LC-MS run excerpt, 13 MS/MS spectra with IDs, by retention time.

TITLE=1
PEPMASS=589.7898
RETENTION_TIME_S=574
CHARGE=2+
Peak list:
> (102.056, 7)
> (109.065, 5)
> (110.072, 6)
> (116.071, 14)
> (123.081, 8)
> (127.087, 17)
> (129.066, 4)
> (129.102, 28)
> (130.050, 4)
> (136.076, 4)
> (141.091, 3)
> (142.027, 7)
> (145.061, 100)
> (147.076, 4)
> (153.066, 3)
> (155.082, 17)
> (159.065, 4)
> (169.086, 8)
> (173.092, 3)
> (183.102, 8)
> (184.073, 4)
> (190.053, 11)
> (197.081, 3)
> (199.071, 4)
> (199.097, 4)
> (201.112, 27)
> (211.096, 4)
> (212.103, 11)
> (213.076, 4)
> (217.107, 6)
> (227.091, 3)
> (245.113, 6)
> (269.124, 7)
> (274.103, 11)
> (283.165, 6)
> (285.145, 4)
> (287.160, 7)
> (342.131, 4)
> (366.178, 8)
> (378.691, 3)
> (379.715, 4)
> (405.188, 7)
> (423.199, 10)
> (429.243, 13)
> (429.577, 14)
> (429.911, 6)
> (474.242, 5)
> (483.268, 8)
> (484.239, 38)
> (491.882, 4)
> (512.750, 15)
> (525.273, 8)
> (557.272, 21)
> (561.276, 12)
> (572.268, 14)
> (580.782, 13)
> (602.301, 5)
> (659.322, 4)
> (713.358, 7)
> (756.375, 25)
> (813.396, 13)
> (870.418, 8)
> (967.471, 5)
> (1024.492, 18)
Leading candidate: GPGPGGPGGAGGARGG (very strong)
Protein match: Neurogranin (Nrgn, P60761)
Explained peaks:
m/z 474.242: y6
m/z 602.301: y8
m/z 659.322: y9
m/z 756.375: y10
m/z 378.691: y10(2+)
m/z 813.396: y11
m/z 870.418: y12
m/z 967.471: y13
m/z 484.239: y13(2+)
m/z 1024.492: y14
m/z 512.750: y14(2+)
m/z 561.276: y15(2+)
m/z 155.082: b2
m/z 212.103: b3
m/z 366.178: b5
m/z 423.199: b6
m/z 405.188: b6-H2O
m/z 127.087: a2
m/z 580.782: p-H2O(2+)
m/z 269.124: int. GPGG

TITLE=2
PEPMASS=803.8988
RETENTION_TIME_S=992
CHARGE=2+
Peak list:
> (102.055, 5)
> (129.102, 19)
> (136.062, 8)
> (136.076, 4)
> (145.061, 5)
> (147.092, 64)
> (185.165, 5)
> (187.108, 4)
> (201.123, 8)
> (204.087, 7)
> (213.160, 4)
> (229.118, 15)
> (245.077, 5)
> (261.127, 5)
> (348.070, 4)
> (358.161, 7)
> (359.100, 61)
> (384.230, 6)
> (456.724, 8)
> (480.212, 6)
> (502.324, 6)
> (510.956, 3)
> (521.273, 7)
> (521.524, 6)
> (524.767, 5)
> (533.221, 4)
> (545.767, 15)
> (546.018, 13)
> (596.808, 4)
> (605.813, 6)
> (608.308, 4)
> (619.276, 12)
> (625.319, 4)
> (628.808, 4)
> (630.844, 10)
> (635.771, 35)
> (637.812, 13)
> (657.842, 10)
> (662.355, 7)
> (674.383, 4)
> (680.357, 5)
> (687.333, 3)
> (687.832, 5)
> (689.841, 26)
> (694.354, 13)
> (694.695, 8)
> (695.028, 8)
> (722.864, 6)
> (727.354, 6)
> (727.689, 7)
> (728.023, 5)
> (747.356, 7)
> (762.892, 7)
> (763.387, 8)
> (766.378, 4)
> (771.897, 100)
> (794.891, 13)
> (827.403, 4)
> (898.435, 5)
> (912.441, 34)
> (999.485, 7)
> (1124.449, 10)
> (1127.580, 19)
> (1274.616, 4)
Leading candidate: IDEANQRATKM[Oxidation]LGSG (very strong)
Protein match: Synaptosomal-associated protein 25 (Snap25, P60879)
Explained peaks:
m/z 480.212: y5
m/z 608.308: y6
m/z 625.319: y12(2+)
m/z 689.841: y13(2+)
m/z 747.356: y14(2+)
m/z 229.118: b2
m/z 358.161: b3
m/z 827.403: b7
m/z 898.435: b8
m/z 999.485: b9
m/z 1127.580: b10
m/z 1274.616: b11
m/z 637.812: b11(2+)
m/z 694.354: b12(2+)
m/z 722.864: b13(2+)
m/z 766.378: b14(2+)
m/z 145.061: y2-H2O
m/z 657.842: y13-CH4SO(2+)
m/z 628.808: b11-H2O(2+)
m/z 201.123: a2
m/z 771.897: p-CH4SO(2+)
m/z 794.891: p-H2O(2+)
m/z 102.055: imm(E)

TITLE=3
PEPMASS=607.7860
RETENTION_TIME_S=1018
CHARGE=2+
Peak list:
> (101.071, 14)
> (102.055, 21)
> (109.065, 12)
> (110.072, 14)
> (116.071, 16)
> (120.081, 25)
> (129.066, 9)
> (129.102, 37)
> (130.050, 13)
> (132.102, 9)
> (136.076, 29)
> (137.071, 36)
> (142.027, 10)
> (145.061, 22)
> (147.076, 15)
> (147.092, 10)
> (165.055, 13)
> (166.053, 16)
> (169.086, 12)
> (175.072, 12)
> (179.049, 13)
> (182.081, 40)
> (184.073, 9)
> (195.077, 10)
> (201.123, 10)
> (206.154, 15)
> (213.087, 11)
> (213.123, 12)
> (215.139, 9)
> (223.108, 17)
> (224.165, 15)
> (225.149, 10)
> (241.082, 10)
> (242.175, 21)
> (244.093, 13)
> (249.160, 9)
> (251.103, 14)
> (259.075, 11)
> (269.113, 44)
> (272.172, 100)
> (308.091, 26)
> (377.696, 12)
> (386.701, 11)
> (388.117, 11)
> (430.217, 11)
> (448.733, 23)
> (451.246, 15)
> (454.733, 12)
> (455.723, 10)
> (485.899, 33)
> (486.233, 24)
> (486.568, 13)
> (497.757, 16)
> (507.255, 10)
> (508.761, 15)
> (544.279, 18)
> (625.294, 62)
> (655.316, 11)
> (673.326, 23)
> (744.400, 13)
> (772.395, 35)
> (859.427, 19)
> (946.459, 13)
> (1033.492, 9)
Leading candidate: SRGSPSTVSSSY (strong)
Protein match: Neurofilament medium polypeptide (Nefm, P08553)
Explained peaks:
m/z 182.081: y1
m/z 269.113: y2
m/z 673.326: b7
m/z 772.395: b8
m/z 386.701: b8(2+)
m/z 859.427: b9
m/z 430.217: b9(2+)
m/z 946.459: b10
m/z 1033.492: b11
m/z 251.103: y2-H2O
m/z 655.316: b7-H2O
m/z 377.696: b8-H2O(2+)
m/z 744.400: a8
m/z 136.076: imm(Y)

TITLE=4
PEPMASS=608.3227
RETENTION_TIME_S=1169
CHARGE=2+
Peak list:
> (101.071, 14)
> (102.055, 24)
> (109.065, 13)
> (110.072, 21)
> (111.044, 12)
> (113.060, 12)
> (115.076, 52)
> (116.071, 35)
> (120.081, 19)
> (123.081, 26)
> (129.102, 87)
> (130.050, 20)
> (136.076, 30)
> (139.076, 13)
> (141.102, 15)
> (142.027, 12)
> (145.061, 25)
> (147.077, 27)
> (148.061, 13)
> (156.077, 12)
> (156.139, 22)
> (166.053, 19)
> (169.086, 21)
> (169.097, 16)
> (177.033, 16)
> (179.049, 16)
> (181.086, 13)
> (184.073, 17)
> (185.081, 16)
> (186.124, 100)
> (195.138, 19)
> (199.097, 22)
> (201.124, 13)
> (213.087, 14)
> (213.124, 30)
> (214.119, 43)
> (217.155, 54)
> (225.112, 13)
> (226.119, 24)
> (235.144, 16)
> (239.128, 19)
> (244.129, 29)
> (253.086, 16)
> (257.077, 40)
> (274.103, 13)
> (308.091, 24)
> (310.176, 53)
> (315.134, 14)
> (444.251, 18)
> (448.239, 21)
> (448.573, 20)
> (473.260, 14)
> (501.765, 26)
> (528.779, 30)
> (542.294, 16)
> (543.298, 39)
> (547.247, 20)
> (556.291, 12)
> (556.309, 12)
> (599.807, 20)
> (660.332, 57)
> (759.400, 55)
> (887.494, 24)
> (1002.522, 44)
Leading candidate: NVDKVLERDQ (very strong)
Explained peaks:
m/z 147.077: y1
m/z 547.247: y4
m/z 660.332: y5
m/z 759.400: y6
m/z 887.494: y7
m/z 444.251: y7(2+)
m/z 1002.522: y8
m/z 501.765: y8(2+)
m/z 214.119: b2
m/z 556.309: b5
m/z 130.050: y1-NH3
m/z 542.294: y9-H2O(2+)
m/z 186.124: a2
m/z 599.807: p-NH3(2+)
m/z 101.071: imm(Q)
m/z 102.055: imm(E)

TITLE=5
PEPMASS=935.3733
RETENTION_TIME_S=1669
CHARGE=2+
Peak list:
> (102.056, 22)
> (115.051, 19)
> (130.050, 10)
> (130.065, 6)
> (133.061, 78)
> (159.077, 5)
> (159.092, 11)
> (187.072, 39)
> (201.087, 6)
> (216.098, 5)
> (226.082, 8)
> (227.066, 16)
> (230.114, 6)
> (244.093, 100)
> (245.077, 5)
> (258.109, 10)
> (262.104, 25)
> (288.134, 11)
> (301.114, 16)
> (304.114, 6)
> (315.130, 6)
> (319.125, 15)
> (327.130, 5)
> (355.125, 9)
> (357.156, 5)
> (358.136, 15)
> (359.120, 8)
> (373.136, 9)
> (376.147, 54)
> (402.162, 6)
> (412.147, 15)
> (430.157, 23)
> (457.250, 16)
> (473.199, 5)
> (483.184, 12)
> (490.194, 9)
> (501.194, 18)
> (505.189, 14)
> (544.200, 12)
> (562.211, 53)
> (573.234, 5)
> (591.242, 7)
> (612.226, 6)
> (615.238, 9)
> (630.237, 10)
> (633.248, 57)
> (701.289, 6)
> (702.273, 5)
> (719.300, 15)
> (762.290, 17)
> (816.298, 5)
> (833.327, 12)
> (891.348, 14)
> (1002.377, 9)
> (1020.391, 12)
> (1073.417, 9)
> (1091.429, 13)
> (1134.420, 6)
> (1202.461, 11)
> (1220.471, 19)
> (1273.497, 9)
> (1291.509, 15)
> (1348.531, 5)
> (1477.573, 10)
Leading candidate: ENAGDQHGGGGGGGSGAAGGGGGE (strong)
Protein match: Heterogeneous nuclear ribonucleoprotein L (Hnrnpl, Q8R081)
Explained peaks:
m/z 262.104: y3
m/z 319.125: y4
m/z 376.147: y5
m/z 719.300: y10
m/z 244.093: b2
m/z 315.130: b3
m/z 615.238: b6
m/z 130.050: y1-H2O
m/z 187.072: y2-H2O
m/z 301.114: y4-H2O
m/z 358.136: y5-H2O
m/z 701.289: y10-H2O
m/z 226.082: b2-H2O
m/z 227.066: b2-NH3
m/z 355.125: b4-NH3
m/z 1134.420: b14-NH3
m/z 1220.471: b15-H2O
m/z 1348.531: b17-H2O
m/z 1477.573: b19-NH3
m/z 102.056: a1
m/z 216.098: a2
m/z 115.051: int. GG

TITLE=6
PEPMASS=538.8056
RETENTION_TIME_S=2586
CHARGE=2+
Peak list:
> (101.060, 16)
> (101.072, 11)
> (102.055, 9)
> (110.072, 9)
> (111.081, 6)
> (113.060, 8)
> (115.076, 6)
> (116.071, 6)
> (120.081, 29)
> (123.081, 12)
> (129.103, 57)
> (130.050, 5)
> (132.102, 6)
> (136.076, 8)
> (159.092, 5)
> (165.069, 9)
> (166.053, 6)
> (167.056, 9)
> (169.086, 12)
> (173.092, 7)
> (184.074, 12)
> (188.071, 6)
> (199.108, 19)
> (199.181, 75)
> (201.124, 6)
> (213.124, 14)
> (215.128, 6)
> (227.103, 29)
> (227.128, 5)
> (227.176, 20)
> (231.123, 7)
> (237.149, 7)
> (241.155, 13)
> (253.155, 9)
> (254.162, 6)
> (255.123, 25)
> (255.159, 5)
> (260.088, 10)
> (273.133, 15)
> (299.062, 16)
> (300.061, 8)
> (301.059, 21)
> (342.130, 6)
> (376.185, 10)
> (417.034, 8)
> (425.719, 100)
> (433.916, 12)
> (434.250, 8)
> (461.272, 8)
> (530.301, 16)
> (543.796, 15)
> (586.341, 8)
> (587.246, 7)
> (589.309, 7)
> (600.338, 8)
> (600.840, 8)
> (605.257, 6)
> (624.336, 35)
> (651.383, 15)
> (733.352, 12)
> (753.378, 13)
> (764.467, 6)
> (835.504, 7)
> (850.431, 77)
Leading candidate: LLPEYGGTKV (strong)
Explained peaks:
m/z 461.272: y5
m/z 624.336: y6
m/z 753.378: y7
m/z 850.431: y8
m/z 425.719: y8(2+)
m/z 227.176: b2
m/z 199.181: a2
m/z 605.257: int. PEYGGT
m/z 102.055: imm(E)
m/z 136.076: imm(Y)

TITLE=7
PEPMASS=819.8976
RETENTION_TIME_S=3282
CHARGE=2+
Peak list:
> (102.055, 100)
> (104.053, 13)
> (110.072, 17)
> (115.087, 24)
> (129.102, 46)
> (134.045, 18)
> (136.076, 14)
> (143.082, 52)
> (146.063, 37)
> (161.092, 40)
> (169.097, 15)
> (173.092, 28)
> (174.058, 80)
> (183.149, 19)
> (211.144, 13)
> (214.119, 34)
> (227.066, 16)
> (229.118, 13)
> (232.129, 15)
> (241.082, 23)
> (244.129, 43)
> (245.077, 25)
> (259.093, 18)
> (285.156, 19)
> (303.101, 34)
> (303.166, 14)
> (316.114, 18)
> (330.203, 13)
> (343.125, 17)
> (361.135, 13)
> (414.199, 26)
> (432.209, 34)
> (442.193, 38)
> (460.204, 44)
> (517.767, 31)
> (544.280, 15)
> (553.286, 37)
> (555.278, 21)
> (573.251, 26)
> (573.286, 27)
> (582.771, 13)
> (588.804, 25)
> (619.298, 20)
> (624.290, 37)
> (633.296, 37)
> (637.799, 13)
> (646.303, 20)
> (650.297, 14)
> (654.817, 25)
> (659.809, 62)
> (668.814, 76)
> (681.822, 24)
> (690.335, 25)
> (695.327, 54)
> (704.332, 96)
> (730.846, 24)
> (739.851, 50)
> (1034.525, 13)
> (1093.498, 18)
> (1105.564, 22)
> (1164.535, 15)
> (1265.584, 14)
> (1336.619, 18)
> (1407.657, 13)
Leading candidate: [Acetyl]-MEPLHKDAETAAAAAA (strong)
Protein match: Protein stum homolog (Stum, Q0VBF8)
Explained peaks:
m/z 161.092: y2
m/z 232.129: y3
m/z 303.166: y4
m/z 174.058: b1
m/z 303.101: b2
m/z 650.297: b5
m/z 1093.498: b9
m/z 1265.584: b11
m/z 633.296: b11(2+)
m/z 1336.619: b12
m/z 668.814: b12(2+)
m/z 1407.657: b13
m/z 704.332: b13(2+)
m/z 739.851: b14(2+)
m/z 143.082: y2-H2O
m/z 214.119: y3-H2O
m/z 285.156: y4-H2O
m/z 624.290: b11-H2O(2+)
m/z 659.809: b12-H2O(2+)
m/z 695.327: b13-H2O(2+)
m/z 730.846: b14-H2O(2+)
m/z 146.063: a1
m/z 173.092: int. TA
m/z 183.149: int. PL-CO
m/z 211.144: int. PL
m/z 244.129: int. KD
m/z 316.114: int. DAE
m/z 102.055: imm(E)
m/z 104.053: imm(M)
m/z 110.072: imm(H)

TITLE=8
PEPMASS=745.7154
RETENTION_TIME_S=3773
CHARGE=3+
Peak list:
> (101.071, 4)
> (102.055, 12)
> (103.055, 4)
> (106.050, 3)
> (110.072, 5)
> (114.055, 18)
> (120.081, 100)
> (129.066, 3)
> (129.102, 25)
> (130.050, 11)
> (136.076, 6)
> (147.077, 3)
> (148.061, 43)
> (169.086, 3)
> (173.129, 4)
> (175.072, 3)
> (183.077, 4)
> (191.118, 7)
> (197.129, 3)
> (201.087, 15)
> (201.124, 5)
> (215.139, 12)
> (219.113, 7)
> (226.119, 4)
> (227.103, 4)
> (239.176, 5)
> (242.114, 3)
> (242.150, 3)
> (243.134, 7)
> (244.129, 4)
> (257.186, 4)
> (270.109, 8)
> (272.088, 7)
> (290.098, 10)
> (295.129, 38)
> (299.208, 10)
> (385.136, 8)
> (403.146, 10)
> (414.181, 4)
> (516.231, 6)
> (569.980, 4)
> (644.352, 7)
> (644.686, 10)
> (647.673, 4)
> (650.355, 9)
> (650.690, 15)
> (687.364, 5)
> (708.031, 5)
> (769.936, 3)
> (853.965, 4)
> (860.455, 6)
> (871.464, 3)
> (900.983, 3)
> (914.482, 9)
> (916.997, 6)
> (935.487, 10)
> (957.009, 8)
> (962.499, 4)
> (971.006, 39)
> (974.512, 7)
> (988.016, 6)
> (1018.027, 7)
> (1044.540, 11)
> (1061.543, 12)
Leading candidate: [Acetyl]-ASSDIQVKELEKRASGQAFE (strong)
Protein match: Stathmin (Stmn1, P54227)
Explained peaks:
m/z 148.061: y1
m/z 295.129: y2
m/z 860.455: y15(2+)
m/z 916.997: y16(2+)
m/z 974.512: y17(2+)
m/z 1018.027: y18(2+)
m/z 1061.543: y19(2+)
m/z 708.031: y19(3+)
m/z 114.055: b1
m/z 201.087: b2
m/z 403.146: b4
m/z 516.231: b5
m/z 935.487: b17(2+)
m/z 971.006: b18(2+)
m/z 1044.540: b19(2+)
m/z 130.050: y1-H2O
m/z 183.077: b2-H2O
m/z 270.109: b3-H2O
m/z 385.136: b4-H2O
m/z 962.499: b18-NH3(2+)
m/z 147.077: int. SS-CO
m/z 175.072: int. SS
m/z 191.118: int. AF-CO
m/z 215.139: int. EL-CO
m/z 219.113: int. AF
m/z 242.150: int. IQ
m/z 243.134: int. EL
m/z 272.088: int. SSD-H2O
m/z 290.098: int. SSD
m/z 101.071: imm(Q)
m/z 102.055: imm(E)
m/z 120.081: imm(F)

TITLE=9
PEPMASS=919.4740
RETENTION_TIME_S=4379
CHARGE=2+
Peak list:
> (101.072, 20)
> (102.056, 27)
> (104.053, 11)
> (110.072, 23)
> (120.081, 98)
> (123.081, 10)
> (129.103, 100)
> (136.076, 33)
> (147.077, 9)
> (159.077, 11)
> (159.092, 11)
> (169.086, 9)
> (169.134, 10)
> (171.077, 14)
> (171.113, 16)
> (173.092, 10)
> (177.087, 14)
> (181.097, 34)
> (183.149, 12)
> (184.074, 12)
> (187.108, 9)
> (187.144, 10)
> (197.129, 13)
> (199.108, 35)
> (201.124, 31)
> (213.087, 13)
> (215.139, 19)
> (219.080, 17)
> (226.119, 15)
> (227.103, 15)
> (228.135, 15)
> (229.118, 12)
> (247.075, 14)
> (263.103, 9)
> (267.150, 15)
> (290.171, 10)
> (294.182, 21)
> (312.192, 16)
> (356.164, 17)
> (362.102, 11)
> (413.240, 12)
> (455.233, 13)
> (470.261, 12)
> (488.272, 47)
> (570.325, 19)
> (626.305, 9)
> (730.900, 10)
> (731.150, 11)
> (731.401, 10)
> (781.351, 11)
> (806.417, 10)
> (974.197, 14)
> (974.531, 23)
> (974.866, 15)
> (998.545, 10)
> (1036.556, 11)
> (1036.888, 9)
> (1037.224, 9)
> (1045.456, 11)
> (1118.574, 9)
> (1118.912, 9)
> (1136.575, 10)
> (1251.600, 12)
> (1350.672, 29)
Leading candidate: FFDSANVKQVDVPTLTG (strong)
Protein match: ATP synthase F(1) complex subunit delta, mitochondrial (Atp5f1d, Q9D3D9)
Explained peaks:
m/z 177.087: y2
m/z 290.171: y3
m/z 488.272: y5
m/z 781.351: b7
m/z 1136.575: b10
m/z 1251.600: b11
m/z 626.305: b11(2+)
m/z 1350.672: b12
m/z 159.077: y2-H2O
m/z 470.261: y5-H2O
m/z 570.325: y11-NH3(2+)
m/z 1118.574: b10-H2O
m/z 267.150: a2
m/z 294.182: int. PTL-H2O
m/z 312.192: int. PTL
m/z 413.240: int. PTLT
m/z 101.072: imm(Q)
m/z 120.081: imm(F)

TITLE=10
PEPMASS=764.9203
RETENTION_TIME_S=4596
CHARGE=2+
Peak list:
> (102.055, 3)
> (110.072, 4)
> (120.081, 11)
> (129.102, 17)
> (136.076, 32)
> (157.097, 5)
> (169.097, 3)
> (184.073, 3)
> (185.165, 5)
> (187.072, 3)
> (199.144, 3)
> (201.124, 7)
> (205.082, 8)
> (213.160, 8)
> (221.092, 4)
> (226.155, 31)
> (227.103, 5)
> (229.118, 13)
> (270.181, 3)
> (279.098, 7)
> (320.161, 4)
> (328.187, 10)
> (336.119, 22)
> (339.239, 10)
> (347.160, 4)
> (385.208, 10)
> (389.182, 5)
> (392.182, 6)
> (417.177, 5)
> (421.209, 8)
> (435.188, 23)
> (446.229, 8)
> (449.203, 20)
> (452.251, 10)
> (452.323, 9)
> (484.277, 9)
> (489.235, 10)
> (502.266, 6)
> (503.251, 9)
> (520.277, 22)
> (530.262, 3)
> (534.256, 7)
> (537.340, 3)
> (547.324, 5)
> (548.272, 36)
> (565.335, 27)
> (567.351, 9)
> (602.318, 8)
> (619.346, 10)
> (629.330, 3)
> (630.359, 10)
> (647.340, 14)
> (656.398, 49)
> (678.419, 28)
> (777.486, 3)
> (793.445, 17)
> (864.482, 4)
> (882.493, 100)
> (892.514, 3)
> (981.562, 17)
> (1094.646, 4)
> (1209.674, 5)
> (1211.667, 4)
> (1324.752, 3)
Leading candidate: VGYDLVPEPKIIDA (very strong)
Protein match: Cytochrome c oxidase subunit 5A, mitochondrial (Cox5a, P12787)
Explained peaks:
m/z 205.082: y2
m/z 656.398: y6
m/z 882.493: y8
m/z 981.562: y9
m/z 1094.646: y10
m/z 1209.674: y11
m/z 157.097: b2
m/z 320.161: b3
m/z 435.188: b4
m/z 548.272: b5
m/z 647.340: b6
m/z 1211.667: b11
m/z 1324.752: b12
m/z 187.072: y2-H2O
m/z 864.482: y8-H2O
m/z 417.177: b4-H2O
m/z 530.262: b5-H2O
m/z 629.330: b6-H2O
m/z 129.102: a2
m/z 520.277: a5
m/z 619.346: a6
m/z 185.165: int. LV-CO
m/z 201.124: int. DL-CO
m/z 213.160: int. LV
m/z 221.092: int. GY
m/z 226.155: int. PK
m/z 227.103: int. PE
m/z 229.118: int. DL
m/z 279.098: int. YD
m/z 328.187: int. DLV
m/z 336.119: int. GYD
m/z 339.239: int. PKI
m/z 392.182: int. YDL
m/z 449.203: int. GYDL
m/z 452.251: int. PEPK
m/z 452.323: int. PKII
m/z 565.335: int. PEPKI
m/z 567.351: int. PKIID
m/z 678.419: int. PEPKII
m/z 102.055: imm(E)
m/z 136.076: imm(Y)

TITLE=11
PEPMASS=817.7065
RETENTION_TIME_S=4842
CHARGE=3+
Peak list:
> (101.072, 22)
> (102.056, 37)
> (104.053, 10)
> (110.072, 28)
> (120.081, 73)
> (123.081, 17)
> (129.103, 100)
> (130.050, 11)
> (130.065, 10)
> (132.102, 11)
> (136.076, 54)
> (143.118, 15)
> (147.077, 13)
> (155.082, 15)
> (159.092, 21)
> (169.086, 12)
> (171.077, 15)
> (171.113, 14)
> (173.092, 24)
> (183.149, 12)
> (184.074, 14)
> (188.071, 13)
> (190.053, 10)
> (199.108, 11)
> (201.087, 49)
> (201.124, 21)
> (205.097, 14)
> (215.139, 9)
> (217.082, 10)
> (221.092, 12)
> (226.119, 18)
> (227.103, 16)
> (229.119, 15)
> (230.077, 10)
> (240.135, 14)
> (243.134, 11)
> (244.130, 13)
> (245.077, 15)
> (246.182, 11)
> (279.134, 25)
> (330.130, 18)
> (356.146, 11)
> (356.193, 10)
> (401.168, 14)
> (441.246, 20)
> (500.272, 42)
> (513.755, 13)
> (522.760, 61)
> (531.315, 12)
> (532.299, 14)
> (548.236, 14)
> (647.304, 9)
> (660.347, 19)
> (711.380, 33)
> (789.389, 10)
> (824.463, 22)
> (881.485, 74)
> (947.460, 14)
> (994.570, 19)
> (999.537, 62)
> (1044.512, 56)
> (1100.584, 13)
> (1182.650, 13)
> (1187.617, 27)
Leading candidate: AEEAFVNDIDESSPGTEWERVA (strong)
Protein match: Clathrin light chain A (Clta, O08585)
Explained peaks:
m/z 660.347: y5
m/z 789.389: y6
m/z 947.460: y8
m/z 1044.512: y9
m/z 522.760: y9(2+)
m/z 201.087: b2
m/z 330.130: b3
m/z 401.168: b4
m/z 548.236: b5
m/z 647.304: b6
m/z 171.113: y2-H2O
m/z 513.755: y9-H2O(2+)
m/z 173.092: a2
m/z 102.056: imm(E)
m/z 120.081: imm(F)
m/z 159.092: imm(W)

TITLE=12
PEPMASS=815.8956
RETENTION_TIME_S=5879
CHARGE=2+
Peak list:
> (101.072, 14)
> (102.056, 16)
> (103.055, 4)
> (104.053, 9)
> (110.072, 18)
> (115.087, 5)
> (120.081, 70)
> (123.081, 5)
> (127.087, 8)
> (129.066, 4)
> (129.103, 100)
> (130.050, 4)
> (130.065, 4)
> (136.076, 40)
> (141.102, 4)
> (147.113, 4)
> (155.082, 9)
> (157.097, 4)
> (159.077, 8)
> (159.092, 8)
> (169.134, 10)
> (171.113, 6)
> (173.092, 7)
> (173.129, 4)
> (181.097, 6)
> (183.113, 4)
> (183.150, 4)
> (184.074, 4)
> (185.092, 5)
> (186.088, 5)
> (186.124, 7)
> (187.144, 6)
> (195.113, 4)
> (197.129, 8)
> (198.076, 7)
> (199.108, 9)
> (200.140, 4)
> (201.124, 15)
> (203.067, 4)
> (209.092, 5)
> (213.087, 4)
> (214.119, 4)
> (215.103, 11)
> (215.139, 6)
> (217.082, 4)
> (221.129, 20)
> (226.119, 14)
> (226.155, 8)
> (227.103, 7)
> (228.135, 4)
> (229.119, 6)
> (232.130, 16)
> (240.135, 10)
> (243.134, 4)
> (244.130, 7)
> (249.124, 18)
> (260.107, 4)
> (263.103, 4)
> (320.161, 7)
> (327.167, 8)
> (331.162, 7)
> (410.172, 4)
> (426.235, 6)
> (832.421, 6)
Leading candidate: TFASPTQVFFDSANV (strong)
Protein match: ATP synthase F(1) complex subunit delta, mitochondrial (Atp5f1d, Q9D3D9)
Explained peaks:
m/z 232.130: y2
m/z 249.124: b2
m/z 320.161: b3
m/z 832.421: b8
m/z 214.119: y2-H2O
m/z 215.103: y2-NH3
m/z 221.129: a2
m/z 327.167: int. PTQ
m/z 410.172: int. FFD
m/z 426.235: int. PTQV
m/z 101.072: imm(Q)
m/z 120.081: imm(F)

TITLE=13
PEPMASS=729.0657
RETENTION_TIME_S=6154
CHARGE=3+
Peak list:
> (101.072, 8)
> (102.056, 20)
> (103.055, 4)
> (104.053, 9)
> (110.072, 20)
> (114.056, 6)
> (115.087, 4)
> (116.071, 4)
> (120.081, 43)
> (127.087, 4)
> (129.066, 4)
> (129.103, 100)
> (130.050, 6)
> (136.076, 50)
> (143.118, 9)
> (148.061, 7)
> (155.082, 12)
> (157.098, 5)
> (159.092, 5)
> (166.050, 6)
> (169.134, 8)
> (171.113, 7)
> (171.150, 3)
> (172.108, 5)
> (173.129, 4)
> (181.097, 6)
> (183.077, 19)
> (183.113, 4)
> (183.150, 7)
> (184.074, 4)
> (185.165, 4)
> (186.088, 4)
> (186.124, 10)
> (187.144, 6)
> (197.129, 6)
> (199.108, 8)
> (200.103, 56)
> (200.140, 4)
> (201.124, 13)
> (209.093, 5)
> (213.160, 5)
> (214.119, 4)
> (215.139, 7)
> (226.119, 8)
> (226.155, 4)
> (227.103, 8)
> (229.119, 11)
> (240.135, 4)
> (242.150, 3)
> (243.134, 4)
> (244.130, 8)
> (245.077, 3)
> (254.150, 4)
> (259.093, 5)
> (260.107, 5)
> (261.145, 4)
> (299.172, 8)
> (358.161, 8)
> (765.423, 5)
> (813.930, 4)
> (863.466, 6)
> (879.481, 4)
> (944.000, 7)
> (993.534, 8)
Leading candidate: AQVEEVVDIMRVNVDKVLE (strong)
Protein match: Vesicle-associated membrane protein 1 (Vamp1, Q62442)
Explained peaks:
m/z 148.061: y1
m/z 261.145: y2
m/z 765.423: y13(2+)
m/z 879.481: y15(2+)
m/z 944.000: y16(2+)
m/z 993.534: y17(2+)
m/z 200.103: b2
m/z 299.172: b3
m/z 130.050: y1-H2O
m/z 243.134: y2-H2O
m/z 183.077: b2-NH3
m/z 172.108: a2
m/z 358.161: int. VEE
m/z 101.072: imm(Q)
m/z 102.056: imm(E)
m/z 104.053: imm(M)

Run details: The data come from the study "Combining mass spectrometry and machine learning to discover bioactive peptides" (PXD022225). Biological source: Mus musculus. Sample details: material: brain; strain: C57BL/KS; genotype: Lepr db/+; health: lean control; time: age 15 weeks. Data were acquired on peptides that had not been treated with a protease. Which fragmentation method? HCD.